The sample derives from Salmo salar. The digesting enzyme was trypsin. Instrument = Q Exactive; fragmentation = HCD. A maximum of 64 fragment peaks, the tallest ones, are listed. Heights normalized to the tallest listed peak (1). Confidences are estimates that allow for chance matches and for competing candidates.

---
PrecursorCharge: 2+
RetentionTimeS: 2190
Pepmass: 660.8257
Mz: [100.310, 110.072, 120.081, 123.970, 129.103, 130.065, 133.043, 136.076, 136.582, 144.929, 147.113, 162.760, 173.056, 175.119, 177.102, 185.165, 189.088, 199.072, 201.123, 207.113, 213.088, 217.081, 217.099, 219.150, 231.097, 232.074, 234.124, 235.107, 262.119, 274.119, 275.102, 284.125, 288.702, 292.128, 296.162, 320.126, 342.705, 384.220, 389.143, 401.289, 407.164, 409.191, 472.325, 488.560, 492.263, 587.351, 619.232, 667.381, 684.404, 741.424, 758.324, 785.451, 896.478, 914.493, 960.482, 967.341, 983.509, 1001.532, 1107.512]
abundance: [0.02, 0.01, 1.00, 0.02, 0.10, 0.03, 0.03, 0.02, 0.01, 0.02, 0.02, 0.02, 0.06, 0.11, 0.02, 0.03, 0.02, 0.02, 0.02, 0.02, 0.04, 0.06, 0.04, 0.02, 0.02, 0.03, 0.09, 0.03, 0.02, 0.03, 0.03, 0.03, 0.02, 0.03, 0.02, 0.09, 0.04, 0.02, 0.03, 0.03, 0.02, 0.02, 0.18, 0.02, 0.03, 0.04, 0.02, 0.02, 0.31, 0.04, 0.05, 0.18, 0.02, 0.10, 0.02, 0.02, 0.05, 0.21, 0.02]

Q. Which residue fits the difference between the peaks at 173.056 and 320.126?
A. Here the gap is 147.070, a match for phenylalanine (F) with its residue mass of 147.068.

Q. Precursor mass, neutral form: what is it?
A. M = (m/z − 1.00728) × 2 = 1319.637 Da.

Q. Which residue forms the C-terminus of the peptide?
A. Arginine, R.

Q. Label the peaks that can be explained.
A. 175.12 (y1), 401.29 (y3), 472.33 (y4), 587.35 (y5), 684.40 (y6), 342.71 (y6²⁺), 785.45 (y7), 914.49 (y8), 1001.53 (y9), 173.06 (b2), 320.13 (b3), 667.38 (y6-NH3), 384.22 (y7-H2O²⁺), 896.48 (y8-H2O), 983.51 (y9-H2O), 492.26 (y9-H2O²⁺), 389.14 (b4-H2O), 619.23 (b6-H2O), 292.13 (a3), 189.09 (SE-CO internal), 199.07 (SE-H2O internal), 207.11 (FS-CO internal), 213.09 (PD internal), 217.08 (SE internal), 217.10 (FS-H2O internal), 231.10 (ET internal), 235.11 (FS internal), 284.13 (PDA internal), 120.08 (immonium F)

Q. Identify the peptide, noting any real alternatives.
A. DGFSETPDALIR [0.99]